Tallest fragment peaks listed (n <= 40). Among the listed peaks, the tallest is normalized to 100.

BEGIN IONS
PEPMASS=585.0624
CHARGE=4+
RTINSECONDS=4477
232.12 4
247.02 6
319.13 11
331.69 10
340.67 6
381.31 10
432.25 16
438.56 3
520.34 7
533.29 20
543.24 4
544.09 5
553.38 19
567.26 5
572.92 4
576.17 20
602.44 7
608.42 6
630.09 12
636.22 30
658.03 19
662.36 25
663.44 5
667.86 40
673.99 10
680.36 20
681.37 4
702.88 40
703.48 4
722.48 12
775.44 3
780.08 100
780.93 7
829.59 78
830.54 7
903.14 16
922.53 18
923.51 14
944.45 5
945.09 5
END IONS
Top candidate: RELEKPFLMAVEDVFTISGR
Certainty: 99%
Modifications: none
Theoretical neutral mass: 2336.2199 Da
Mass error: +0.3 ppm
Backbone bonds with an ion: 10 of 19
Neutral mass: 2336.220 Da
Peak assignments: b13²⁺ at 780.08; b14²⁺ at 829.59; b18³⁺ at 702.88; b16³⁺ at 636.22; y6-H2O at 662.36; y5 at 533.29; y6 at 680.36; b11²⁺ at 658.03; y4 at 432.25; b15²⁺ at 903.14; b12²⁺ at 722.48; y3 at 319.13; b3-H2O at 381.31; b17³⁺ at 673.99; y6²⁺ at 340.67; b10²⁺ at 608.42; b16-H2O²⁺ at 944.45; y6-H2O+i at 663.44; y6+i at 681.37; y2 at 232.12; b9²⁺ at 572.92

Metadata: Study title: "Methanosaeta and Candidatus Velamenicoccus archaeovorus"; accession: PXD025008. Sample conditions: run type: fraction series; organism: Methanosaeta and Candidatus Velamenicoccus archaeovorus (enrichment culture); material: cells; medium: methanogenic medium with limonene as carbon source; extract: 10 000 S pellet (10kS cells); fraction: gel slice 02. Proteolysis: trypsin. MS instrument: LTQ Orbitrap Velos | fragmentation: CID. The fragment scans are low resolution (about ±0.5 m/z).